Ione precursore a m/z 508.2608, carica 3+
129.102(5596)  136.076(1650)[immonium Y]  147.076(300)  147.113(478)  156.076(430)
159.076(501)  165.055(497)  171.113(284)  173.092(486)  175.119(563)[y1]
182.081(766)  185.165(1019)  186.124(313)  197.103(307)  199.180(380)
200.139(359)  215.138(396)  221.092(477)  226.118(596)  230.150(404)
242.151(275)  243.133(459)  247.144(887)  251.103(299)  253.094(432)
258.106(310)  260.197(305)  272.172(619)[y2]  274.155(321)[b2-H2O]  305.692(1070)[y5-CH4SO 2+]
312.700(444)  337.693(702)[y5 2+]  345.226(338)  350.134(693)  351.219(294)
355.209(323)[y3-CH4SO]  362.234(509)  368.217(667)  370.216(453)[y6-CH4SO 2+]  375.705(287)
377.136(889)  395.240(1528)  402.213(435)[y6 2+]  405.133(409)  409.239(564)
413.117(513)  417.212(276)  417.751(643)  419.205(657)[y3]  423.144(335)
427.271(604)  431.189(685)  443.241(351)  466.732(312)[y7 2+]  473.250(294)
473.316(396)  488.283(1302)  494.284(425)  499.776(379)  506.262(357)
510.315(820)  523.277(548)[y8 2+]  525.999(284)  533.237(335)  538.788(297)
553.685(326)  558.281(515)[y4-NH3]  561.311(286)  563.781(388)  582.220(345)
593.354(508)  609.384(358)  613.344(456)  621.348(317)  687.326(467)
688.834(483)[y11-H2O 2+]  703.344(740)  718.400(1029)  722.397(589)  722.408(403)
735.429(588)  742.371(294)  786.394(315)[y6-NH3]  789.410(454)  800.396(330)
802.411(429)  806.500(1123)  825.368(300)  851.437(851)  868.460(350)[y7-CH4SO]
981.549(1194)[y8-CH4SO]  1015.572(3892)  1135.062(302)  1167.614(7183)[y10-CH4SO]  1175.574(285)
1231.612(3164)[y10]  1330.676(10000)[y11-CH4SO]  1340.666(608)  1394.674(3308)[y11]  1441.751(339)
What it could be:
1) KYGEIEEVRM[Oxidation]PR: 0.99
Mods: oxidation on M10 | Monoisotopic mass: 1521.7610 Da | Mass error: -0.3 ppm | Protein: Ras GTPase-activating protein-binding protein gtbp-1 (gtbp-1, Q21351) | Location: 355-366 | Organism: Caenorhabditis elegans | Precursor neutral mass: 1521.761 Da | Cleavage: one end was not made by the enzyme | Residues the ladder does not order: G3-E4, V8-R9

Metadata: The sample was sourced from Caenorhabditis elegans. Conditions of this sample: strain: syp-4::ha(ie29); gfp::cosa-1(meIs8); genotype: HA-tagged SYP-4, GFP-tagged COSA-1; material: meiotic nuclei from germline; time: young adult (48 hours after L1); medium: peptone-enriched nematode growth medium with E. coli OP50; treatment: bait: anti-HA antibody (SYP-4::HA); extract: anti-HA immunoprecipitation, in-gel digestion. For digestion, chymotrypsin was used.